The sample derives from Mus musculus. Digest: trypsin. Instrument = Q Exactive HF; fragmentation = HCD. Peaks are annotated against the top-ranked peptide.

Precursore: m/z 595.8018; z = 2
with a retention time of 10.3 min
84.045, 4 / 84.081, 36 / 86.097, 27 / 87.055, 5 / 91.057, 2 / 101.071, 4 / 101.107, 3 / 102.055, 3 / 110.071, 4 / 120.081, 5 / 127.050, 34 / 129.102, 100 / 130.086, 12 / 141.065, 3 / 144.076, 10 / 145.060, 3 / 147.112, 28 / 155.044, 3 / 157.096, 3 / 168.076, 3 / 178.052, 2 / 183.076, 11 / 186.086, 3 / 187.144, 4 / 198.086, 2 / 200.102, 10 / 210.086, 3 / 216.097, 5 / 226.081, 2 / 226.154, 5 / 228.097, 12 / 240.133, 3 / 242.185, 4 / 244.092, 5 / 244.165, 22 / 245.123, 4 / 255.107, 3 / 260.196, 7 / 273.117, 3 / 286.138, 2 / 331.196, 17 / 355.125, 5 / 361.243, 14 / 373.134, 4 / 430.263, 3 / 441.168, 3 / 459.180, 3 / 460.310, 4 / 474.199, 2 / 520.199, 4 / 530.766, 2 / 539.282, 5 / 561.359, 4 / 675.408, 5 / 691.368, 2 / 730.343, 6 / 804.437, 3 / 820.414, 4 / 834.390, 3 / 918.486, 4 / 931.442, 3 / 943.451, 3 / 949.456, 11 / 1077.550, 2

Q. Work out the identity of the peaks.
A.
84.05: imm. E-18
84.08: imm. K-17
86.10: imm. L/I
87.06: imm. N
101.07: imm. Q
101.11: imm. K
102.06: imm. E
129.10: y1-18
130.09: y1-17
147.11: y1
168.08: b2-18
186.09: b2
245.12: a3
255.11: b3-18
273.12: b3
460.31: y4
675.41: y6
804.44: y7
918.49: y8
943.45: b9

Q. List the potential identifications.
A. ANSNESQLVTK (0.98)
Likely also present: IKEENFVSPK, charge 2, m/z 595.82; its peaks: b2 242.19, y2 244.17, y3 331.20, y4 430.26, y7 820.41, y8 949.46, y9 1077.55